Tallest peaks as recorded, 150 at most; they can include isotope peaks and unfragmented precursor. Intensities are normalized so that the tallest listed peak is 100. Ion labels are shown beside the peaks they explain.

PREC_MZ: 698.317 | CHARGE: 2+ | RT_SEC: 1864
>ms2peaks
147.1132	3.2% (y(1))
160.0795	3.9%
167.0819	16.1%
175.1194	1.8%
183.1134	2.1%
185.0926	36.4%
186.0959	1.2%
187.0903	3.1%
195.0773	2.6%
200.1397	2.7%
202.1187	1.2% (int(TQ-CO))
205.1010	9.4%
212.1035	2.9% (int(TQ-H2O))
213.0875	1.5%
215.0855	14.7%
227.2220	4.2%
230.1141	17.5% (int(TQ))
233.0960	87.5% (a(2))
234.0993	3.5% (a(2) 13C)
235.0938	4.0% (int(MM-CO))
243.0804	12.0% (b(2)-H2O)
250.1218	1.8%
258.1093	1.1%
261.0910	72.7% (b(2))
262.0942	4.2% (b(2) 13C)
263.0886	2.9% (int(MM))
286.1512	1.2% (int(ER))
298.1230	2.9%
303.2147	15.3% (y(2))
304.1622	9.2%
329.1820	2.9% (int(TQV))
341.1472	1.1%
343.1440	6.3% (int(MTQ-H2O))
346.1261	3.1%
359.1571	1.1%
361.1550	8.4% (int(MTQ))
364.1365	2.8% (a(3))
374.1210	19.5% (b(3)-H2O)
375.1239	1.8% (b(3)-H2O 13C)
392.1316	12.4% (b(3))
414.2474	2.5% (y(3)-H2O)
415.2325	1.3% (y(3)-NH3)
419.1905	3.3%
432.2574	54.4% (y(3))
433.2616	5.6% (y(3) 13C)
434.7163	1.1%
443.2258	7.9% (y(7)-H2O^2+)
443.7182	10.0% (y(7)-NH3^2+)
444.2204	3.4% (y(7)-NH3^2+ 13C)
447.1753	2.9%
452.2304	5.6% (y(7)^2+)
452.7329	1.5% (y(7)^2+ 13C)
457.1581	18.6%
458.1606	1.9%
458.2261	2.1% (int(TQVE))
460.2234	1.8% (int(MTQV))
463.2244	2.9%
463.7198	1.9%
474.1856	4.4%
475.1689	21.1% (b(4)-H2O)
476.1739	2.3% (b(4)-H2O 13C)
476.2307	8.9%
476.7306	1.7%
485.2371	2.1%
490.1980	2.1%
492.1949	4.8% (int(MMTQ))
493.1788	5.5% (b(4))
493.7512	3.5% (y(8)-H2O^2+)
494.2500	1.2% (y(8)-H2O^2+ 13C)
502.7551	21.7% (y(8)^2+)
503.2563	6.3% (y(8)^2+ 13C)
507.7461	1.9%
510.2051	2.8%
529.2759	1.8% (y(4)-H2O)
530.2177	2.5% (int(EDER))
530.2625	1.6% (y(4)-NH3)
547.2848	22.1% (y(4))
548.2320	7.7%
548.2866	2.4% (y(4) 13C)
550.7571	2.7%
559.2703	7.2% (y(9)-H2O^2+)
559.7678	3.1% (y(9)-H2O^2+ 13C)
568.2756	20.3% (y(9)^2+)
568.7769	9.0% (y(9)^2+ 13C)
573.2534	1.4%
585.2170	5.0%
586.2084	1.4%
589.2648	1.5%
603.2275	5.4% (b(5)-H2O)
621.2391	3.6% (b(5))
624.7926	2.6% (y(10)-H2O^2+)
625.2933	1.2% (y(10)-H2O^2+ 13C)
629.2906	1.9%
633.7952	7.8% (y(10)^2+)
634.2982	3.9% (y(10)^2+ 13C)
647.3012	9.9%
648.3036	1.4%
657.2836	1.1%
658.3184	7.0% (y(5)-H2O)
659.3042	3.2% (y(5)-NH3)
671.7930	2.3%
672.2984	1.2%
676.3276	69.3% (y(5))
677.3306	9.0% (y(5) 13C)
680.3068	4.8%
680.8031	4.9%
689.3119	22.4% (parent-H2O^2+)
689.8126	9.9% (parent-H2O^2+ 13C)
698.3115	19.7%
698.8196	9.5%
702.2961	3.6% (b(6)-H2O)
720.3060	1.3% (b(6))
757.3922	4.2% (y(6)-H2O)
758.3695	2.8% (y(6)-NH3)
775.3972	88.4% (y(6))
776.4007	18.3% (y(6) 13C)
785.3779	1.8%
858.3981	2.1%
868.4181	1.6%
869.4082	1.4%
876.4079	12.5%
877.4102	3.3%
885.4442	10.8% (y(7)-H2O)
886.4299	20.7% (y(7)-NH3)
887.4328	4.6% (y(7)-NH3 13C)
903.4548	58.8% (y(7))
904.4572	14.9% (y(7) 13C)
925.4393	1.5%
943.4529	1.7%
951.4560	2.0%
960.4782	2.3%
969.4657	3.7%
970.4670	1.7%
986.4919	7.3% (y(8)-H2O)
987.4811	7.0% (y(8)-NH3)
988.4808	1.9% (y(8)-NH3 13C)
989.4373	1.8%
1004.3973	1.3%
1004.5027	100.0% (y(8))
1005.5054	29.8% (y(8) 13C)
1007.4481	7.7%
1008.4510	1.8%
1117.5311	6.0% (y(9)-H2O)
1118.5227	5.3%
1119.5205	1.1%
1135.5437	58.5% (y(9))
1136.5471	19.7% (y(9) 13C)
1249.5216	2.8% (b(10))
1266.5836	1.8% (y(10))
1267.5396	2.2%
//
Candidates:
1. EMMTQVEDERK, probability 0.99
PTMs: none
Intensity explained: 78%
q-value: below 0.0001
Protein's organism: Danio rerio
Order not shown by the fragments: none

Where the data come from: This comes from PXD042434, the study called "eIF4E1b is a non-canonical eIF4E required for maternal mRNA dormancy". The sample was taken from Danio rerio. For digestion, trypsin was used. How were the ions fragmented? By HCD.